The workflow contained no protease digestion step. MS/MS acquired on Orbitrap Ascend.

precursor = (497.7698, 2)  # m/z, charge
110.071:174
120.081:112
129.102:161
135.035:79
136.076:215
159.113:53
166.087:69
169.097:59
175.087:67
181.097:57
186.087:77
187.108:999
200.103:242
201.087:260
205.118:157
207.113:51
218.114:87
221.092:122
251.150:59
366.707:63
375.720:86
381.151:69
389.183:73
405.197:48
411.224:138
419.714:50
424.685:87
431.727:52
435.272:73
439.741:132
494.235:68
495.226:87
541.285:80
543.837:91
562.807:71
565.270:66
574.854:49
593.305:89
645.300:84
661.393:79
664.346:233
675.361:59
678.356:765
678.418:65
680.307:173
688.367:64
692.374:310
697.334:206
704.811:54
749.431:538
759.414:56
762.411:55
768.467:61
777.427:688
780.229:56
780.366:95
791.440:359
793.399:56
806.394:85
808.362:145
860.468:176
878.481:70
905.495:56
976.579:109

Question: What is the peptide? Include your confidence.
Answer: LALHQDVQA (99%)

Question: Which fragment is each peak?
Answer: 218.114: y2, 697.334: y6, 435.272: b4, 678.356: b6, 777.427: b7, 905.495: b8, 200.103: y2-H2O, 201.087: y2-NH3, 680.307: y6-NH3, 793.399: y7-NH3, 759.414: b7-H2O, 749.431: a7, 381.151: internal-HQD, 494.235: internal-LHQD, 110.071: immonium H

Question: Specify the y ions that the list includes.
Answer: y2 and y6.

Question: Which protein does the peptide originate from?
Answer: Aldehyde dehydrogenase family 16 member A1 (ALDH16A1, Q8IZ83), residues 733 to 741.

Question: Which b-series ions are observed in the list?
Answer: b4, b6, b7 and b8.

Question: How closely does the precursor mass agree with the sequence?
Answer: Error +0.7 ppm vs. calculated m/z 497.7694.